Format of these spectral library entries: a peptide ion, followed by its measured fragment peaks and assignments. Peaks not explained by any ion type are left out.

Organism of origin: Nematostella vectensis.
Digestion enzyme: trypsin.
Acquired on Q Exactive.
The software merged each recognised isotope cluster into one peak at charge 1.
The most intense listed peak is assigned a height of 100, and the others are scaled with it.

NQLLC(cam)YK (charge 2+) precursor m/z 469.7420
84.045 : 12% (Imm-Q-NH3)
84.081 : 19% (Imm-K-NH3)
86.097 : 100% (Imm-L/I)
87.056 : 20% (a1)
101.071 : 6% (Imm-Q)
129.102 : 38% (y1-H2O)
130.086 : 8% (y1-NH3)
133.043 : 6% (Imm-C(cam))
136.076 : 17% (Imm-Y)
147.113 : 20% (y1)
226.082 : 15% (b2-NH3)
243.109 : 15% (b2)
310.176 : 16% (y2)
583.292 : 26% (y4)
696.375 : 16% (y5)
Certainty: 98%